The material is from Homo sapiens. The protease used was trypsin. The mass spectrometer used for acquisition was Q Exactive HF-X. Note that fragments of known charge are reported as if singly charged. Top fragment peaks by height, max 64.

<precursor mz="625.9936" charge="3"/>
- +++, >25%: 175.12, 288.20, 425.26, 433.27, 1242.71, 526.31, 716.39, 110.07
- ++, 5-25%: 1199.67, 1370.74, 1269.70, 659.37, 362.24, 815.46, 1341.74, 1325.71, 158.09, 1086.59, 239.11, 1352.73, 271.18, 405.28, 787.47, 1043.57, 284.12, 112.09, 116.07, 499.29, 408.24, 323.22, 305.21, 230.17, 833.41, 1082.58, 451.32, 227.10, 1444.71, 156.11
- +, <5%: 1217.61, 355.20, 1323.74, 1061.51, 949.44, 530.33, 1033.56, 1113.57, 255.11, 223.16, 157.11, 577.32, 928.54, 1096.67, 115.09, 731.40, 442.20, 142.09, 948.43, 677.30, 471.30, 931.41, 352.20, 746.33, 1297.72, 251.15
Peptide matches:
#1 [TMTpro]-GAPEGVIDRC[Trioxidation]THIR (highly likely, 90%)
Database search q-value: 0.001 | Organism: Homo sapiens | Measured neutral mass: 1874.959 Da | Residues the ladder does not order: none
Fragment assignments: y1 (175.12), y2 (288.20), y3 (425.26), y4 (526.31), y5 (677.30), y6 (833.41), y7 (948.43), y8 (1061.51), y10 (1217.61), b1 (362.24), b2 (433.27), b3 (530.33), b4 (659.37), b5 (716.39), b6 (815.46), b7 (928.54), b8 (1043.57), b9 (1199.67), y1-H2O (157.11), y1-NH3 (158.09), y2-NH3 (271.18), y3-NH3 (408.24), y7-NH3 (931.41), a2 (405.28), a6 (787.47), int. HI-CO (223.16), int. PE (227.10), int. TH (239.11), int. HI (251.15), int. PEG (284.12), int. THI (352.20), immonium H (110.07), immonium R-NH3 (112.09), intact tag (305.21)